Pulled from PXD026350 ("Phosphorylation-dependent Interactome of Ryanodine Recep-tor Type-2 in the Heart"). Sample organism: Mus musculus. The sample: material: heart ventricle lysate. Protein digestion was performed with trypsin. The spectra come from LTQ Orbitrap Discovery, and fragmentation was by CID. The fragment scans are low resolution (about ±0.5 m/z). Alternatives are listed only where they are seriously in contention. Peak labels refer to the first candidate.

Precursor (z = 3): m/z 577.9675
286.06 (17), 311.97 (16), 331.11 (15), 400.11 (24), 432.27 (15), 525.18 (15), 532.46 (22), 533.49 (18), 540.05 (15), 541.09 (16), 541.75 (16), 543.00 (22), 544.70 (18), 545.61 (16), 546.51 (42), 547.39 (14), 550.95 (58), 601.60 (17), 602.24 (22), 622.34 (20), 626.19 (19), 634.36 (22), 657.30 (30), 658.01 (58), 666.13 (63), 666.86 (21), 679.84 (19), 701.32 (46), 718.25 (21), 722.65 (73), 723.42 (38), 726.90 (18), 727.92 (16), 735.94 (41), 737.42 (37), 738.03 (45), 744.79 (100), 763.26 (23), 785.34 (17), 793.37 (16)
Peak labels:
mz,ion
331.11,b3 or y3
400.11,b4-18
432.27,y4
634.36,y6
658.01,y13(2+)
701.32,b14(2+) or y14(2+)
744.79,y15(2+)
763.26,y7
793.37,b16(2+) or y16-18(2+)
Matches:
#1 [Carbamidomethyl]-ADSSPVKAGVETTTPSK [favoured, 65%]
#2 AD[Carbamidomethyl]SSPVKAGVETTTPSK [outside chance, 5%]
#3 none of these [outside chance, 30%]